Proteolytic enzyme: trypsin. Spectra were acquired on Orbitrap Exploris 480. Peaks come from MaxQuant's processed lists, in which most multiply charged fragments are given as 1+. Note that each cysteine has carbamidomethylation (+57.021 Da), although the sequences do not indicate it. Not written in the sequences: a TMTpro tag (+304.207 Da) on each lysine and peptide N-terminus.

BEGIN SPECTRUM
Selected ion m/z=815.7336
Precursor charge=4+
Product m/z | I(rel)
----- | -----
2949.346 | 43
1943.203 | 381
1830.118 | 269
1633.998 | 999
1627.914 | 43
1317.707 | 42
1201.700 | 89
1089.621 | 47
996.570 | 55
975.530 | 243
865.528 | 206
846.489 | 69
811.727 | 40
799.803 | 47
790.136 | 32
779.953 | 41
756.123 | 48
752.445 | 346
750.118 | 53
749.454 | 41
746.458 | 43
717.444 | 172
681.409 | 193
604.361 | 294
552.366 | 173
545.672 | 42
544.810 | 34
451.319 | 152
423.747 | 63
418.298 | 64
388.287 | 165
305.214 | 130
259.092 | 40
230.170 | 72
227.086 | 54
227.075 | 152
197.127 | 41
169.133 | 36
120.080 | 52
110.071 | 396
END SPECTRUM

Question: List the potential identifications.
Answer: EAVIEEIIKPVLPSHMLAETK (high, 99%)

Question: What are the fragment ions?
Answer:
- b9+, 1633.998
- imm H, 110.071
- b12+, 1943.203
- y4+, 752.445
- b3+, 604.361
- b11+, 1830.118
- b6+, 975.530
- y5+, 865.528
- y3+, 681.409
- y2+, 552.366
- b4+, 717.444
- y1+, 451.319
- whole tag, 305.214
- b8+, 1201.700
- b5+, 846.489
- y6+, 996.570
- y9+, 1317.707
- int. PV, 197.127
- int. EE, 259.092
- int. PV-CO, 169.133